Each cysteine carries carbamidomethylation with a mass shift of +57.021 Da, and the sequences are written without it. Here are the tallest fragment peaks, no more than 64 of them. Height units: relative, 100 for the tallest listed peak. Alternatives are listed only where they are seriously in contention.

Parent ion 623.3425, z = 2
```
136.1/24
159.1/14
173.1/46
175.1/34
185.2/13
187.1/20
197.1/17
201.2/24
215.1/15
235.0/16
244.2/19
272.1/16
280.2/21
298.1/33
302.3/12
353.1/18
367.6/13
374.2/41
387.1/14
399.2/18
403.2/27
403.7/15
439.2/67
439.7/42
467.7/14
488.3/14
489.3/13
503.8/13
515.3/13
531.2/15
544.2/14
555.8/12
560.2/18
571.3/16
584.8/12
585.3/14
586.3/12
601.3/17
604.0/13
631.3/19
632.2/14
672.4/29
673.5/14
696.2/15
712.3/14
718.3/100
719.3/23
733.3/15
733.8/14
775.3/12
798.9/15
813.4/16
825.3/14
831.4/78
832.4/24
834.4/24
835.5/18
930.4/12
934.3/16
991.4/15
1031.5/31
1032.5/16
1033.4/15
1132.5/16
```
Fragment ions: 175.1 (y1 +R) | 374.2 (y4 +AAG) | 560.2 (y6 +AD) | 631.3 (y7 +A) | 718.3 (y8 +S) | 831.4 (y9 +I) | 930.4 (y10 +V) | 1031.5 (y11 +T) | 1132.5 (y12 +T) | 215.1 (b2 +IT) | 813.4 (y9-18) | 197.1 (b2-18) | 298.1 (b3-18) | 187.1 (a2) | 719.3 (y8 M+1) | 832.4 (y9 M+1) | 1032.5 (y11 M+1)
Peptide call: ITTVISAADAAGR (high, 99%)
Chemical formula: C52H92N16O19; Calculated mass: 1244.6725 Da; Mass error: -1.6 ppm; Matched intensity: 37%; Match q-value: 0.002; Source protein: Phycobilisome protein (Tery_0996, Q117F0); Measured neutral mass: 1244.670 Da; Specificity: one end was not made by the enzyme; Stretches of unproven order: A8-D9, A10-G12

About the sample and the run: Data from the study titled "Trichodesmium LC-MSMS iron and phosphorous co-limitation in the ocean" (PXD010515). Organism of origin: Trichodesmium erythraeum IMS101. Sample conditions: strain: IMS101. Digestion enzyme: trypsin. Mass spectrometer used: Orbitrap Fusion. Fragments were measured at unit resolution, so match them within 0.5 m/z.